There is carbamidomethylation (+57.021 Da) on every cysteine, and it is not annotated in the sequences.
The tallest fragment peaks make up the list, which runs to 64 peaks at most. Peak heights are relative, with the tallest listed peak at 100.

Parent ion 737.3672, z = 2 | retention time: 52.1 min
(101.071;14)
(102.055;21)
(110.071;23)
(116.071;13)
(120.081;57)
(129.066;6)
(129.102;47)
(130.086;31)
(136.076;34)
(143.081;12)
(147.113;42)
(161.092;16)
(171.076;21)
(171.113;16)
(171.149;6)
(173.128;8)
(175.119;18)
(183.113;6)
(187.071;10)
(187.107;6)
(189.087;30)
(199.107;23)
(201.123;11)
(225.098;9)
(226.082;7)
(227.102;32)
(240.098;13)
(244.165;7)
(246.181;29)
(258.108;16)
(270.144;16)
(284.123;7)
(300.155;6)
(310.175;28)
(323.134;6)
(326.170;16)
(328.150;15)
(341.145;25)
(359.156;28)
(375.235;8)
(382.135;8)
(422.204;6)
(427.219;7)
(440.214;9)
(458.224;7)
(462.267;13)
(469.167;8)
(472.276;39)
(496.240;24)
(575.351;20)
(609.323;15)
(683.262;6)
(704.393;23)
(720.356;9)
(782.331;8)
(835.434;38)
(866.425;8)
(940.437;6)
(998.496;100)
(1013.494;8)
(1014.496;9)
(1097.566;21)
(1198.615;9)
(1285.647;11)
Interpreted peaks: immonium E = 102.06, immonium Y = 136.08, a2 = 161.09, b2-H2O = 171.08, y1 = 175.12, b2 = 189.09, b3-H2O = 258.11, b4-H2O = 359.16, y3 = 375.24, b5-H2O = 458.22, y4 = 462.27, y5 = 575.35, y6 = 704.39, y7 = 835.43, y8 = 998.50, y9 = 1097.57, y10 = 1198.62, y11 = 1285.65
Best hit: STSTVYMELSSLR
Probability correct: 99%
Modifications: none | Chemical formula: C62H104N16O23S | Error: +1.2 ppm | Explained intensity: 38% | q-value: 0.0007 | Protein: Immunoglobulin heavy variable 1-46 (IGHV1-46, P01743) | Residues: 94-106 | Neutral mass: 1472.720 Da | Termini: one end was not made by the enzyme | Order taken from the database: S1-T2, S11-L12

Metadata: Species listed for the study: Homo sapiens and Mycobacterium tuberculosis H37Rv. EBC lyophilised; 35 µg protein in 5% SDS, TCEP/chloroacetamide, S-Trap trypsin digestion; nanoLC C18 50 cm, 60 min gradient, Q Exactive HF-X DDA top12 HCD; Mascot search against human and M. tuberculosis H37Rv. The sample: material: exhaled breath condensate; extract: total protein, trypsin digest. The peptides come from proteins digested with trypsin. For these measurements the instrument was Q Exactive HF-X.